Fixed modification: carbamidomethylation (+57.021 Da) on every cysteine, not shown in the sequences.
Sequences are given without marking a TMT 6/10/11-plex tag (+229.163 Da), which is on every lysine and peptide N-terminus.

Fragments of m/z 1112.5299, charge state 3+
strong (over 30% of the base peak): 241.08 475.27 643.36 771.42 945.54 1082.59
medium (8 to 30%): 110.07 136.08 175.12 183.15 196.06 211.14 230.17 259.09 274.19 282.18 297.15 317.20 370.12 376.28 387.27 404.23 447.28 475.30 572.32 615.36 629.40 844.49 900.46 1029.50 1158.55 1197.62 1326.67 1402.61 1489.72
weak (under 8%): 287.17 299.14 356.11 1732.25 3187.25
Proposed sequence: SSAPAQEEEEDPLAYYEN(+0.98)HTSQIEIVR (confidence 99%)
Modifications: deamidation on N18; Molecular formula: C141[13C]4H220N35[15N]O54; Theoretical neutral mass: 3334.5680 Da; Precursor mass error: -0.0 ppm; Intensity explained: 91%; Bonds covered: 20 of 26; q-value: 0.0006; Protein match: Inositol 1,4,5-trisphosphate-gated calcium channel ITPR3 (ITPR3, Q14573); Residues: 2102-2128; Measured neutral mass: 3334.568 Da
Identified fragments: 475.27 is b3, 643.36 is b5, 771.42 is b6, 1082.59 is y9, 241.08 is internal EE-H2O, 945.54 is y8, 900.46 is b7, 183.15 is internal PL-CO, 230.17 is tag ion, 404.23 is b2, 211.14 is internal PL, 1402.61 is b11, 447.28 is a3, 844.49 is y7, 136.08 is imm. Y, 175.12 is y1, 1326.67 is y11, 1029.50 is b8, 297.15 is internal PAQ, 1197.62 is y10, 259.09 is internal EE, 110.07 is imm. H, 572.32 is b4, 1489.72 is y12, 317.20 is b1, 1158.55 is b9, 282.18 is internal PLA, 387.27 is y3, 615.36 is a5, 629.40 is y5, 274.19 is y2

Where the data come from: Sample: Homo sapiens. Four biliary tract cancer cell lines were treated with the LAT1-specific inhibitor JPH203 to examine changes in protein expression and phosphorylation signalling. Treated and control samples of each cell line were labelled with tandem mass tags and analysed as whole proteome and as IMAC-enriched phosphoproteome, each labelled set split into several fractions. Sample details: strain: KKU-100; material: biliary tract cancer cells; extract: whole proteome. Cleaved with trypsin. For these measurements the instrument was Q Exactive.